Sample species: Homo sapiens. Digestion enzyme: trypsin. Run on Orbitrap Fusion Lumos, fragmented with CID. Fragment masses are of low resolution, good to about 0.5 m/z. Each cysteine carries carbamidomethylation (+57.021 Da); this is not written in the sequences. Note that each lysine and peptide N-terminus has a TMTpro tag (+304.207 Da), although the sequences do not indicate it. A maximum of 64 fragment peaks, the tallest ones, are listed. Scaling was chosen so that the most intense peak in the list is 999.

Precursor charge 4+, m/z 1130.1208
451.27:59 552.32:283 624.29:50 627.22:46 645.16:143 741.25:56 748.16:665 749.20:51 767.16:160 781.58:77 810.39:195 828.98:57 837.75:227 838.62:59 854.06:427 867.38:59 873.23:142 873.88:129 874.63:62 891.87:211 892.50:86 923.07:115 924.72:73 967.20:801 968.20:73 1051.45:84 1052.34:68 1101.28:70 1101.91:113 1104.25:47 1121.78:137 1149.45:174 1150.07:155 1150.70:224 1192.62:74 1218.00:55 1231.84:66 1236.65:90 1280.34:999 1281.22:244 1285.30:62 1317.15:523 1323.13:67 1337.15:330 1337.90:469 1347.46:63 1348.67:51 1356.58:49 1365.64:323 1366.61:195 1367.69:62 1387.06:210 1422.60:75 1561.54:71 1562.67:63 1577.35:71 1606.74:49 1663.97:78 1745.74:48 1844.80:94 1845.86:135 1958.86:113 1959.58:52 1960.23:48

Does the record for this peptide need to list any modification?
No, nothing to report.

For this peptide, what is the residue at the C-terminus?
That is lysine (K).

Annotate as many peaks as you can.
451.27 (y1); 552.32 (y2); 867.38 (y5); 1192.62 (y8); 967.20 (y12++); 1121.78 (y15++); 1150.07 (y16++); 1231.84 (y17++); 1280.34 (y18++); 854.06 (y18+++); 1337.15 (y19++); 891.87 (y19+++); 1387.06 (y20++); 1577.35 (y24++); 624.29 (b3); 810.39 (b5); 1149.45 (b8); 1236.65 (b9); 1365.64 (b10); 923.07 (b15++); 1958.86 (b16); 1101.28 (b18-H2O++); 1366.61 (b10 M+1)

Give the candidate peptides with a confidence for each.
1. YGVGEPLESEPVLAVNPYGPPDPPKNPEVTTITK	confident

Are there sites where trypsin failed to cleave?
1 left uncut: after K25.

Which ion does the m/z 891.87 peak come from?
You are looking at y19+++ at m/z 891.87, which corresponds to the last 19 residues (NPYGPPDPPKNPEVTTITK), charge 3+.